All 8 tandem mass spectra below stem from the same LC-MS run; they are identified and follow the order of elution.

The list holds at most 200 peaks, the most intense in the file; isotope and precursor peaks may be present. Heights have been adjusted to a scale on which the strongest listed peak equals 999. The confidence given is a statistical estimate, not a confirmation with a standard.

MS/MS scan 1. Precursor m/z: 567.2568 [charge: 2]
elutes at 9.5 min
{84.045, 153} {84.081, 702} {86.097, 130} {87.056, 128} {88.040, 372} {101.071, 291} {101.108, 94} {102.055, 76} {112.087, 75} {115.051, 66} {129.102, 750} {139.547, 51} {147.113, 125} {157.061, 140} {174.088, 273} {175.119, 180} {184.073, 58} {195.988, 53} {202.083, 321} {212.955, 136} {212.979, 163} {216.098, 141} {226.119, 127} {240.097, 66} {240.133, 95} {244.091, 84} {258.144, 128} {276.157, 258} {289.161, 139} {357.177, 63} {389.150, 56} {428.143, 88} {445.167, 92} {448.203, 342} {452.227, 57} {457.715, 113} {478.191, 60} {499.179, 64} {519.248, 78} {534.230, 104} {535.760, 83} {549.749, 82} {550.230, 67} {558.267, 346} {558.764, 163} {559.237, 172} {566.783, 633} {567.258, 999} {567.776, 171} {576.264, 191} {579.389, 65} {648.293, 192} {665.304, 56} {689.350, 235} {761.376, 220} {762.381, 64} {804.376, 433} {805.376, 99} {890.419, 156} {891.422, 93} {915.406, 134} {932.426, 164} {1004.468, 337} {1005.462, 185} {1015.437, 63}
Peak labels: 147.113 y1+ +K; 276.157 y2+ +E; 448.203 y4+ +GD; 576.264 y5+ +Q; 689.350 y6+ +I; 804.376 y7+ +D; 932.426 y8+ +Q; 202.083 b2+ +NS; 445.167 b4+ +QD; 129.102 y1-H2O+; 258.144 y2-H2O+; 559.237 y5-NH3+; 915.406 y8-NH3+; 457.715 y8-H2O++; 184.073 b2-H2O+; 428.143 b4-NH3+; 87.056 a1+; 174.088 a2+; 567.258 precursor++; 357.177 int QDI; 84.045 E-H2O immonium; 84.081 K-NH3 immonium; 86.097 L/I immonium; 88.040 D immonium; 101.071 Q immonium; 101.108 K immonium; 102.055 E immonium; 805.376 y7+ M+1
Hits: {"NSQDIQGDEK": "99%"}
PTMs: none
Calculated monoisotopic mass: 1132.4996 Da
Precursor mass error: -0.5 ppm
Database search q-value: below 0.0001

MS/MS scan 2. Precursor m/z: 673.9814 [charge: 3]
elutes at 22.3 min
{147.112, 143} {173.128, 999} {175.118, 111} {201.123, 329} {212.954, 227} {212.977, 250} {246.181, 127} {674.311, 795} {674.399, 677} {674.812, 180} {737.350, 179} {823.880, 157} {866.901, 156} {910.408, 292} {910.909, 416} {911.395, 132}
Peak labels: 147.112 y1+ +K; 246.181 y2+ +V; 737.350 y13++; 866.901 y16++ +SGD; 910.408 y17++ +S; 201.123 b2+ +SL; 173.128 a2+; 910.909 y17++ M+1
Hits: {"SLSSGDTGEC(pam)TDKAHVDVK": "90%"}
PTMs: propionamide on C10
Calculated monoisotopic mass: 2018.9215 Da
Precursor mass error: +0.4 ppm
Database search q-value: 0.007

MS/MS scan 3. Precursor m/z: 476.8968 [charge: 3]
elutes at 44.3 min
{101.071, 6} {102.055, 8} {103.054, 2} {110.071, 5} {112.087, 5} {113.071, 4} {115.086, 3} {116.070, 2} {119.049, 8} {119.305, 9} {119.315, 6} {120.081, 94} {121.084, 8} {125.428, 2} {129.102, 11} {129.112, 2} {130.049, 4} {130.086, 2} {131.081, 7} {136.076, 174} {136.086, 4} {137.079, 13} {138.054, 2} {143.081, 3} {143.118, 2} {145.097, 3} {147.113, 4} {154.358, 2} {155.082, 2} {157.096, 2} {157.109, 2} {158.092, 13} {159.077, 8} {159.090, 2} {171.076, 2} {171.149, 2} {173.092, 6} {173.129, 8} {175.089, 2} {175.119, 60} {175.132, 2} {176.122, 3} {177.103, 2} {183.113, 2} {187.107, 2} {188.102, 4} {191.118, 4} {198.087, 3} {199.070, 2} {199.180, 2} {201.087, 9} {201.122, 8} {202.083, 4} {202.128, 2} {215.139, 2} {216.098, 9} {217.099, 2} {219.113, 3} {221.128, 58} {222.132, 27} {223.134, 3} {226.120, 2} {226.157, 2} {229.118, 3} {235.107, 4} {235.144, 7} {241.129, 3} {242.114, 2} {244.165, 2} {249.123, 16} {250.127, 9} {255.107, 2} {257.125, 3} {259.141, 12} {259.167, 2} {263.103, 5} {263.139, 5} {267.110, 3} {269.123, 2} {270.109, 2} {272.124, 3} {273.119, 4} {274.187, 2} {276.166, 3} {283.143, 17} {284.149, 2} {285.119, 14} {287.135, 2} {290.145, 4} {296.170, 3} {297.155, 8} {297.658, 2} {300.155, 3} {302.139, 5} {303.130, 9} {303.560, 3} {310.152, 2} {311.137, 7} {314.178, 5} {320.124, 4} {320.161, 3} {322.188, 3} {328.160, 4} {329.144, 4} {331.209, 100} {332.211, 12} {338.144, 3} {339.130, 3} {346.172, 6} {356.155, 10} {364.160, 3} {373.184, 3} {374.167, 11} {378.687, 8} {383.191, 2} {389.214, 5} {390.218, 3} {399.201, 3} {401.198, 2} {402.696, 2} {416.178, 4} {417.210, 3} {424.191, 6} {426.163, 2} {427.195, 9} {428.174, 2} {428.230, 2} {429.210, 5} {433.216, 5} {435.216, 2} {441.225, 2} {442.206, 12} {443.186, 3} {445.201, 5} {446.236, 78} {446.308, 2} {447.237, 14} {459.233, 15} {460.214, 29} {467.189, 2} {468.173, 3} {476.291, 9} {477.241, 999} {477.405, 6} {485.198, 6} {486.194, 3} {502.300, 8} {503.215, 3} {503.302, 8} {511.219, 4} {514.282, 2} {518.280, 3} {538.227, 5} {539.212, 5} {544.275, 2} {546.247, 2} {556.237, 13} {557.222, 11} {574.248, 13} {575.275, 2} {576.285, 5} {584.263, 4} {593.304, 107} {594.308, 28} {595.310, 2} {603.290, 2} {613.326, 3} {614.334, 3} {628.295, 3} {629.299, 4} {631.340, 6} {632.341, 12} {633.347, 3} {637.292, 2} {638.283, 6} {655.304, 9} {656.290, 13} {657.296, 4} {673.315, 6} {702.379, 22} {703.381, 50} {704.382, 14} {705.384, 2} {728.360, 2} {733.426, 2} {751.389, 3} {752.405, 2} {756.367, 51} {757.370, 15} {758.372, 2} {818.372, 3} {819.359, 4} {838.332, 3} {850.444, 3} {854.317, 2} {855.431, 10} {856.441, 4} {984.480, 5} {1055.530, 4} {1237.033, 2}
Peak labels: 175.119 y1+ +R; 274.187 y2+ +V; 331.209 y3+ +G; 446.236 y4+ +D; 593.304 y5+ +F; 297.155 y5++; 756.367 y6+ +Y; 378.687 y6++; 855.431 y7+ +V; 984.480 y8+ +E; 159.077 b2+ +AS; 273.119 b3+ +N; 374.167 b4+ +T; 445.201 b5+ +A; 574.248 b6+ +E; 673.315 b7+ +V; 157.109 y1-H2O+; 158.092 y1-NH3+; 314.178 y3-NH3+; 429.210 y4-NH3+; 255.107 b3-H2O+; 356.155 b4-H2O+; 427.195 b5-H2O+; 428.174 b5-NH3+; 556.237 b6-H2O+; 557.222 b6-NH3+; 655.304 b7-H2O+; 656.290 b7-NH3+; 818.372 b8-H2O+; 819.359 b8-NH3+; 131.081 a2+; 346.172 a4+; 417.210 a5+; 129.102 int GV-CO; 145.097 int TA-CO; 155.082 int TA-H2O; 157.096 int GV; 173.092 int TA; 188.102 int NT-CO; 198.087 int NT-H2O; 201.087 int AE; 201.122 int EV-CO; 202.083 int SN; 216.098 int NT; 229.118 int EV; 235.107 int FD-CO; 235.144 int VY-CO; 263.103 int FD; 263.139 int VY; 269.123 int NTA-H2O; 272.124 int DGV; 283.143 int YF-CO; 285.119 int SNT-H2O; 287.135 int NTA; 300.155 int AEV; 303.130 int SNT; 311.137 int YF; 320.124 int FDG; 416.178 int NTAE; 426.163 int YFD; 102.055 E immonium; 112.087 R-NH3 immonium; 120.081 F immonium; 129.112 R immonium; 136.076 Y immonium; 121.084 F immonium M+1; 137.079 Y immonium M+1; 176.122 y1+ M+1; 202.128 int EV-CO M+1; 284.149 int YF-CO M+1; 297.658 y5++ M+1; 332.211 y3+ M+1; 447.237 y4+ M+1; 594.308 y5+ M+1; 595.310 y5+ M+2; 657.296 b7-NH3+ M+1; 757.370 y6+ M+1; 758.372 y6+ M+2; 856.441 y7+ M+1
Hits: {"ASNTAEVYFDGVR": "99%"}
PTMs: none
Calculated monoisotopic mass: 1427.6681 Da
Precursor mass error: +0.3 ppm
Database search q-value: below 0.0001
Likely co-fragmented peptide: TFAELVDR (2+), giving 249.123 b2+; 290.145 y2+; 320.161 b3+; 389.214 y3+; 502.300 y4+; 631.340 y5+; 702.379 y6+

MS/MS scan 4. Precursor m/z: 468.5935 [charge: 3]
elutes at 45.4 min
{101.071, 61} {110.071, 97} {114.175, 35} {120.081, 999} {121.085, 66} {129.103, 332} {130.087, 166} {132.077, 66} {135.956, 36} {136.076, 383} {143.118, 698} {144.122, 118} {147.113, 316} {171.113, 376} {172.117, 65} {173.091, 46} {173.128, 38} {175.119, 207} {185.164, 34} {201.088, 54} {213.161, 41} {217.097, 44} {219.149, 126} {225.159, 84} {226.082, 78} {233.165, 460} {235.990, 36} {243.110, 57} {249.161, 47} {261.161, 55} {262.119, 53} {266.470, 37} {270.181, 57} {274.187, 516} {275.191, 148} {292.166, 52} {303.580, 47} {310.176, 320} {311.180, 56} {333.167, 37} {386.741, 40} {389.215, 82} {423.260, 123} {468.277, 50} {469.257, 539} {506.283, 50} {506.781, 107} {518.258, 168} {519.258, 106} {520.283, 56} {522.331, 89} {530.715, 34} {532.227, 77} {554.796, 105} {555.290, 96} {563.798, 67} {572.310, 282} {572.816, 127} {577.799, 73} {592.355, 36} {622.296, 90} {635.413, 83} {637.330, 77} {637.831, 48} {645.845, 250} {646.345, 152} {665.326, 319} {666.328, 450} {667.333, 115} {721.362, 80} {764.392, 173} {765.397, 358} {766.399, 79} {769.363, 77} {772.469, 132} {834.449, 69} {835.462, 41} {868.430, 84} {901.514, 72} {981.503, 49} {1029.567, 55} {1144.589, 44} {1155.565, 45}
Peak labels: 147.113 y1+ +K; 310.176 y2+ +Y; 423.260 y3+ +I; 522.331 y4+ +V; 635.413 y5+ +L; 772.469 y6+ +H; 386.741 y6++; 901.514 y7+ +E; 1029.567 y8+ +Q; 572.310 y9++ +N; 645.845 y10++ +F; 261.161 b2+ +LF; 769.363 b6+; 981.503 b8+ +LV; 129.103 y1-H2O+; 130.087 y1-NH3+; 292.166 y2-H2O+; 506.283 y8-H2O++; 506.781 y8-NH3++; 563.798 y9-NH3++; 637.330 y10-NH3++; 233.165 a2+; 185.164 int LV-CO; 213.161 int LV; 243.110 int NQ; 262.119 int FN; 101.071 Q immonium; 110.071 H immonium; 120.081 F immonium; 136.076 Y immonium; 121.085 F immonium M+1; 311.180 y2+ M+1; 572.816 y9++ M+1; 637.831 y10-NH3++ M+1; 646.345 y10++ M+1
Hits: {"LFNQEHLVIYK": "99%"}
PTMs: none
Calculated monoisotopic mass: 1402.7609 Da
Precursor mass error: -1.6 ppm
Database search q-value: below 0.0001
Likely co-fragmented peptide: GIVFEDVR (2+), giving 171.113 b2+; 175.119 y1+; 270.181 b3+; 274.187 y2+; 389.215 y3+; 518.258 y4+; 665.326 y5+; 764.392 y6+

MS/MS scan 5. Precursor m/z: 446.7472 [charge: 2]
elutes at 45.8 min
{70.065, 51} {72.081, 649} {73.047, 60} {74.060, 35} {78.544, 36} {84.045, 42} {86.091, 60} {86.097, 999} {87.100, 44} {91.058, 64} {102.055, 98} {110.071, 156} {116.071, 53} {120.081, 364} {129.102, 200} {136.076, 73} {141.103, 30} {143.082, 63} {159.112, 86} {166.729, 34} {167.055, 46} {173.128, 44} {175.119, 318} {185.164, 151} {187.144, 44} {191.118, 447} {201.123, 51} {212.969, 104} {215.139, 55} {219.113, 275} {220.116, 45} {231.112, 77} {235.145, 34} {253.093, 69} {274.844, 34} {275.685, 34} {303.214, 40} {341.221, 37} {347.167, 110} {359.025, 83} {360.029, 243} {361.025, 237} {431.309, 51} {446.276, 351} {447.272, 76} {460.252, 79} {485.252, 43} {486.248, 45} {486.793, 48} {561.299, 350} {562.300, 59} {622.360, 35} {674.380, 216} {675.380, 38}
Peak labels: 175.119 y1+ +R; 347.167 y3+ +GD; 460.252 y4+ +I; 561.299 y5+ +T; 674.380 y6+ +I; 219.113 b2+ +AF; 191.118 a2+; 187.144 int IT-CO; 215.139 int IT; 74.060 T immonium; 86.097 L/I immonium; 120.081 F immonium; 87.100 L/I immonium M+1; 220.116 b2+ M+1; 562.300 y5+ M+1; 675.380 y6+ M+1
Hits: {"AFITIGDR": "99%"}
PTMs: none
Calculated monoisotopic mass: 891.4814 Da
Precursor mass error: -1.8 ppm
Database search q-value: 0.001

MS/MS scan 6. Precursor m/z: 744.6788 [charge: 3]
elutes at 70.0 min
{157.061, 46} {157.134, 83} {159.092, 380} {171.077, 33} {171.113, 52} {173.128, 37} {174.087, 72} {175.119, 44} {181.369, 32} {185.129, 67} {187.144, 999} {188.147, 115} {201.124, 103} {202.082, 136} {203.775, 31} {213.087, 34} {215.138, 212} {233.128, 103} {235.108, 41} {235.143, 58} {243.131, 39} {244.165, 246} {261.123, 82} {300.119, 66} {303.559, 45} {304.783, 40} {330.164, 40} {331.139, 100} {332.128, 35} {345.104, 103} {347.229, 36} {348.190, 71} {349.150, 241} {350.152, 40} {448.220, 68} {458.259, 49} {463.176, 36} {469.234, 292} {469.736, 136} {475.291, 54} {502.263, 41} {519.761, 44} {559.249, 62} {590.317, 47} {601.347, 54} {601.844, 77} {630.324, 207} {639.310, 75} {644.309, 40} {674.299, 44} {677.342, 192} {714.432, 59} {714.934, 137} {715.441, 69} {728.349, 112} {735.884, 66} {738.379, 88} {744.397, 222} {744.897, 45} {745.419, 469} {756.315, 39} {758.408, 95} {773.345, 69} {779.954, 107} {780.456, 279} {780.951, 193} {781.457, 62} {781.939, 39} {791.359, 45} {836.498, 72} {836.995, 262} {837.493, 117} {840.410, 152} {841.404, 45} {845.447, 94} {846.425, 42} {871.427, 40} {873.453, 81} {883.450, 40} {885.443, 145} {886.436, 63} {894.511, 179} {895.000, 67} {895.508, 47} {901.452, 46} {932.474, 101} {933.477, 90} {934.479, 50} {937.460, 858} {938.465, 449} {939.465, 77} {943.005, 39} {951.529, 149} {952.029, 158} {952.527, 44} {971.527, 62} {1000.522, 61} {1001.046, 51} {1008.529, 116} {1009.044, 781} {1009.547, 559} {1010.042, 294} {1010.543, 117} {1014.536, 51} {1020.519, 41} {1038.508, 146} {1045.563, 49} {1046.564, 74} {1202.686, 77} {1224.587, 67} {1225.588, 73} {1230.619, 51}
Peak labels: 347.229 y3+ +SIK; 475.291 y4+ +Q; 590.317 y5+ +D; 677.342 y6+ +S; 840.410 y7+ +Y; 937.460 y8+ +P; 469.234 y8++; 1038.508 y9+ +T; 519.761 y9++; 1224.587 y10+ +W; 202.082 b2+ +NS; 349.150 b3+ +F; 448.220 b4+ +V; 458.259 y4-NH3+; 331.139 b3-H2O+; 332.128 b3-NH3+; 674.299 b6-NH3+; 174.087 a2+; 159.092 W immonium; 350.152 b3+ M+1; 469.736 y8++ M+1; 938.465 y8+ M+1; 939.465 y8+ M+2; 1225.588 y10+ M+1
Hits: {"NSFVGWSTEWTPYSDQSIK": "99%"}
PTMs: none
Calculated monoisotopic mass: 2231.0171 Da
Precursor mass error: -1.1 ppm
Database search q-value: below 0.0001

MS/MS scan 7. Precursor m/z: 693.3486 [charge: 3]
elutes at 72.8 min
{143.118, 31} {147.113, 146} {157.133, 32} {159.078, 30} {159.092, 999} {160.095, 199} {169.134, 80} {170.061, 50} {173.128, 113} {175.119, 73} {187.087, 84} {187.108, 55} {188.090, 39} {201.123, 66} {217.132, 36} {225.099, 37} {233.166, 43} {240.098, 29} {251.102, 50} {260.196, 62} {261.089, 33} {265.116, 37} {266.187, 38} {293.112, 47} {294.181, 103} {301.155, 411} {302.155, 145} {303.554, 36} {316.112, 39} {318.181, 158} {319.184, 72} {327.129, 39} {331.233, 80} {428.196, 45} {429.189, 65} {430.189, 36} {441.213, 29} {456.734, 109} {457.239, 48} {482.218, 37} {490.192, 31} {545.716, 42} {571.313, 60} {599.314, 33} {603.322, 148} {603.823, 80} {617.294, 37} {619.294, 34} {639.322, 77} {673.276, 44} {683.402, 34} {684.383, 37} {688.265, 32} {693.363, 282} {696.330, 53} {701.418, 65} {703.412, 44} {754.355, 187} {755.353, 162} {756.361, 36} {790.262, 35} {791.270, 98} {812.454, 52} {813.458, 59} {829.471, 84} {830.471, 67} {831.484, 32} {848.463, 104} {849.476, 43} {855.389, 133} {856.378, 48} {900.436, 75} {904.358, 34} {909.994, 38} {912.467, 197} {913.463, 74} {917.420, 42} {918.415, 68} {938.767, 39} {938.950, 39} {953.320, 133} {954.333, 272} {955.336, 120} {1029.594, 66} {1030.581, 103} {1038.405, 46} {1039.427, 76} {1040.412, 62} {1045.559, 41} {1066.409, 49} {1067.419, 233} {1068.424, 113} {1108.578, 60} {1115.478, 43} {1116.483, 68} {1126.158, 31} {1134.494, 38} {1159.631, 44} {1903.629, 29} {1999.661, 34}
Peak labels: 147.113 y1+ +K; 294.181 y2+ +F; 441.213 y3+ +M(ox); 912.467 y7+; 456.734 y7++; 1108.578 y9+ +PV; 603.322 y10++ +P; 673.276 b7+; 848.463 y7-CH4SO+; 938.950 y17-NH3++; 855.389 b9-H2O+; 457.239 y7++ M+1; 603.823 y10++ M+1; 913.463 y7+ M+1
Hits: {"SPTTGNDLSPPVPFNLM(ox)FK": "90%"}
PTMs: oxidation on M17
Calculated monoisotopic mass: 2077.0190 Da
Precursor mass error: +2.4 ppm
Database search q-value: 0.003

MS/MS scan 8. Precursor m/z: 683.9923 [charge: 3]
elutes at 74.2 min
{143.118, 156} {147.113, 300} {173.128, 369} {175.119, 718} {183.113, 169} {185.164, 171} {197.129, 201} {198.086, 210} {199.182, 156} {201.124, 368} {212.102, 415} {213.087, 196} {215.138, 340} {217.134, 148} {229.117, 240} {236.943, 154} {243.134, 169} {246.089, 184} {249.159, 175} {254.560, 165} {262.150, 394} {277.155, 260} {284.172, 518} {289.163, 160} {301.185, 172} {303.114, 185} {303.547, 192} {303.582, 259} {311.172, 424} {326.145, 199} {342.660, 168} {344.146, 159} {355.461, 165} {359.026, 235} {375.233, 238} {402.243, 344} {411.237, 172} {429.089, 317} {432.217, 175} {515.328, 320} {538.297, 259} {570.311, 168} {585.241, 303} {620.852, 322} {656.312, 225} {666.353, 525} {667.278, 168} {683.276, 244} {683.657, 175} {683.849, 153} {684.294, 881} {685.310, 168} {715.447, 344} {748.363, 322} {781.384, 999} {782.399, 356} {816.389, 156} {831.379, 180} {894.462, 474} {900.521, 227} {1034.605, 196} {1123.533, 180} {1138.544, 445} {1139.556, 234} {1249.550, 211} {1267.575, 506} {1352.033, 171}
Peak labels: 175.119 y1+ +R; 262.150 y2+ +S; 375.233 y3+ +L; 538.297 y4+ +Y; 666.353 y5+ +Q; 781.384 y6+ +D; 894.462 y7+ +I; 1138.544 y9+ +DE; 1267.575 y10+ +E; 246.089 b2+ +AC(pam); 303.114 b3+ +G; 585.241 b6+ +APN; 1249.550 y10-H2O+; 667.278 b7-NH3+; 311.172 int PNV; 344.146 int VED; 1139.556 y9+ M+1
Hits: {"AC(pam)GAPNVVEDEIDQYLSR": "99%"}
PTMs: propionamide on C2
Calculated monoisotopic mass: 2048.9473 Da
Precursor mass error: +3.8 ppm
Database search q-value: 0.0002

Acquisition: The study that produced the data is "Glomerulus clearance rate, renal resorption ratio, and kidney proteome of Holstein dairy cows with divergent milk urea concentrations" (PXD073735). Material from Bos taurus was analysed. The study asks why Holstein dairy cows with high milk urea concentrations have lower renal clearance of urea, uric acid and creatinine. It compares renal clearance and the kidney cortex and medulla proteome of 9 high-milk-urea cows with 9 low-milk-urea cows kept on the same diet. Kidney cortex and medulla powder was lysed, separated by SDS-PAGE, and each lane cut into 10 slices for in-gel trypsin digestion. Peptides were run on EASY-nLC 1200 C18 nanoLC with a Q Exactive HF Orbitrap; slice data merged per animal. Experimental condition: strain: German Holstein; material: kidney cortex and medulla; medium: total mixed ration, 15% crude protein. The digestion used trypsin. Instrument for these spectra: Q Exactive HF.